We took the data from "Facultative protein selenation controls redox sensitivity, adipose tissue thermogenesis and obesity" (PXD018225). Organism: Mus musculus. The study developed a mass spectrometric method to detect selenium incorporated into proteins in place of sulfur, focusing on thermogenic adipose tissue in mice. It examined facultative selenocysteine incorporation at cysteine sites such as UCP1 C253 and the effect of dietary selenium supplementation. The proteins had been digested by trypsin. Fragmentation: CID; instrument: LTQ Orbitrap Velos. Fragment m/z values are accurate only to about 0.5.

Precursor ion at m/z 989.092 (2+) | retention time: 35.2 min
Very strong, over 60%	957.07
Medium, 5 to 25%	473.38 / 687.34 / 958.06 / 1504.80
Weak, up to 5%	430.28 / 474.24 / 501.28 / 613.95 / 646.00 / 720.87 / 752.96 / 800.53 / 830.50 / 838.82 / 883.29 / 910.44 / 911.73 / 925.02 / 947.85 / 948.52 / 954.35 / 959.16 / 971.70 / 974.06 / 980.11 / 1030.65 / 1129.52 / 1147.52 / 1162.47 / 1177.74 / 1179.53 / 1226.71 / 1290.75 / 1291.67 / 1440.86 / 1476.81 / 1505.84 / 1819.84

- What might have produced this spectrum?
  [+229.1629]-AEAADLM[+15.9949]SLK[+229.1629]PK[+229.1629]
How sure: secure, 99%

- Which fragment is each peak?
  473.38 -> y2+, 687.34 -> b5+, 1504.80 -> b10+, 1290.75 -> y7+, 980.11 -> precursor-H2O++, 830.50 -> y3+, 752.96 -> b10++, 1030.65 -> y5+, 1291.67 -> y7+ isotope, 1505.84 -> b10+ isotope, 1147.52 -> b9+, 501.28 -> b3+, 1129.52 -> b9-H2O+, 474.24 -> y2+ isotope

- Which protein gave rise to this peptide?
  Peroxiredoxin-like 2A (Prxl2a, Q9CYH2), residues 79 to 90.

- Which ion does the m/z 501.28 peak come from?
  The signal at m/z 501.28 is annotated b3+: the first 3 residues (AEA), charge 1+.